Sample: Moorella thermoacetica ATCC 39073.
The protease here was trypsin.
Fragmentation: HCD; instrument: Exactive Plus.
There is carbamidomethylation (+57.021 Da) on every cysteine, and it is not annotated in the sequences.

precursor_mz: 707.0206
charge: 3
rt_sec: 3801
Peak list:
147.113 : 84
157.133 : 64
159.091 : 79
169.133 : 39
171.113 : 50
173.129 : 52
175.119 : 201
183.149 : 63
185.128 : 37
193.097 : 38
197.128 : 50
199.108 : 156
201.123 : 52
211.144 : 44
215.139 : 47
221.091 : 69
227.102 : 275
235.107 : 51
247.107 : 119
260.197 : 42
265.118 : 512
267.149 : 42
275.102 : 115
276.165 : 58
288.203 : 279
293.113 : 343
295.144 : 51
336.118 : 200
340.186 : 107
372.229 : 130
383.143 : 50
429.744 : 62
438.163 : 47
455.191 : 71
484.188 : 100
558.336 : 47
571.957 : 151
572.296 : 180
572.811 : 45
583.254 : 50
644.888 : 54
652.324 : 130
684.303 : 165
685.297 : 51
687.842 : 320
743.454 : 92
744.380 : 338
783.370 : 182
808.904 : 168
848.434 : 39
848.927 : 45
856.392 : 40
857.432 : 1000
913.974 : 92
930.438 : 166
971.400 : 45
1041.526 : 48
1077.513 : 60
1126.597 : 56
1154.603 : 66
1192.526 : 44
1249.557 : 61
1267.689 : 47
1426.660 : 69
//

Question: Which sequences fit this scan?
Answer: EYLPEIACGLDDARVEIR
Reliability: confident
Other possibilities: nothing close

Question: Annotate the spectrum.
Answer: 157.133: int. IA-CO; 171.113: int. GL; 175.119: y_1; 183.149: int. LP-CO; 185.128: int. IA; 199.108: int. PE-CO; 211.144: int. LP; 227.102: int. PE; 265.118: a_2; 275.102: b_2-H2O; 288.203: y_2; 293.113: b_2; 340.186: int. LPE; 372.229: y_6++; 429.744: y_7++; 571.957: y_15+++; 572.296: y_15+++ 13C; 652.324: y_11++; 687.842: y_12++; 743.454: y_6; 744.380: y_13++; 808.904: y_14++; 848.434: y_15-H2O++; 857.432: y_15++; 913.974: y_16++